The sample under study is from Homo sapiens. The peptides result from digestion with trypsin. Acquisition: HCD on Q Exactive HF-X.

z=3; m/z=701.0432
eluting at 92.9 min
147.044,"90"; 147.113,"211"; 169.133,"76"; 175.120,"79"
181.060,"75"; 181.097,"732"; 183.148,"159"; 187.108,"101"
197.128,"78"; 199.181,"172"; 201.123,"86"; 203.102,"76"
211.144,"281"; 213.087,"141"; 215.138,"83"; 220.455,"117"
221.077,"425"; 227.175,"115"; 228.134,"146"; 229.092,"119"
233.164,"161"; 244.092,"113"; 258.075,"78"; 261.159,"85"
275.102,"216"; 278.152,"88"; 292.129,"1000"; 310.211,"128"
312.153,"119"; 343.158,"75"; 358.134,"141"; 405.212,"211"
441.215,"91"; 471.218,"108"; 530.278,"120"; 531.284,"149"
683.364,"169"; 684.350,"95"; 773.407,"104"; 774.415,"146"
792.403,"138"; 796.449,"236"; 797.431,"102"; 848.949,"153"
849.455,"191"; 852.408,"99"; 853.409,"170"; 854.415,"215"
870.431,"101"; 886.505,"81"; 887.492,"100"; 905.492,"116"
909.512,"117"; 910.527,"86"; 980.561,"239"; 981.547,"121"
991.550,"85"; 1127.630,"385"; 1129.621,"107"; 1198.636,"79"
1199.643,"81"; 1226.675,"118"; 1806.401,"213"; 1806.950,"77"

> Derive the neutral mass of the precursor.
Using (m/z − 1.00728) × 3, the mass is 2100.108 Da.

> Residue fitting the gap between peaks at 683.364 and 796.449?
They sit 113.085 apart, and that matches leucine or isoleucine (L/I) (residue mass 113.084).

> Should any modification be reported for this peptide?
No modification to report.

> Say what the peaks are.
147.11 is y1; 278.15 is y2; 441.22 is y3; 683.36 is y5; 796.45 is y6; 909.51 is y7; 980.56 is y8; 1127.63 is y9; 1226.68 is y10; 792.40 is y13²⁺; 848.95 is y14²⁺; 905.49 is y15²⁺; 292.13 is b2; 405.21 is b3; 275.10 is b2-NH3; 1806.95 is b15-NH3; 343.16 is internal NEV; 358.13 is internal NNE; 471.22 is internal LNNE; 849.46 is y14²⁺ isotope

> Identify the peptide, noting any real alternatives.
1. YQILNNEVFAILNKYMK (99%)

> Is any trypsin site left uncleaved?
missed=1; after K14.